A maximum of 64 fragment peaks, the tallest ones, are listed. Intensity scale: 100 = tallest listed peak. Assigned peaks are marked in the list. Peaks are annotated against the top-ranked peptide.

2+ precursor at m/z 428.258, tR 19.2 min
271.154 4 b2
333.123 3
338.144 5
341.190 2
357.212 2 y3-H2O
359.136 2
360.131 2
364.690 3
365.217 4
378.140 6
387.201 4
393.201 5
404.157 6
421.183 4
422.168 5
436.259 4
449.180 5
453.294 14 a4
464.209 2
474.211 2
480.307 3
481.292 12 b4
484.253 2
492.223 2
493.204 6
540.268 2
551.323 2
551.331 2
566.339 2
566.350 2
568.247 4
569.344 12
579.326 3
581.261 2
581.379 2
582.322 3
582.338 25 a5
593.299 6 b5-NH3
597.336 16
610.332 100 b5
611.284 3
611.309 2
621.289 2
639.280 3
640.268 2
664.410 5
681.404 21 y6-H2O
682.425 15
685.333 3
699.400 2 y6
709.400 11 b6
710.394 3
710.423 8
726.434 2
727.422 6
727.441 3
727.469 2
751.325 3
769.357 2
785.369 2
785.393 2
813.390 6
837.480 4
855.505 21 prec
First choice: RNPIEVK (prob. 90%)
PTMs: none
Matched intensity: 51%
Cleavages seen: 5 of 6
Specificity: one end was not made by the enzyme
Residues whose order the peaks leave open: P3-I4

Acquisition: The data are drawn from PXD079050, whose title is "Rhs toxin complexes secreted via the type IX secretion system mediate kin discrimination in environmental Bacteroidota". In terms of species, the sample is from Chryseobacterium nematophagum. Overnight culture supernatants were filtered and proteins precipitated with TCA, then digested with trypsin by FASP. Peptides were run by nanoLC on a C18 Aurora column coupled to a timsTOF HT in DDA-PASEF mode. Proteins were digested with trypsin. For these measurements the instrument was timsTOF HT.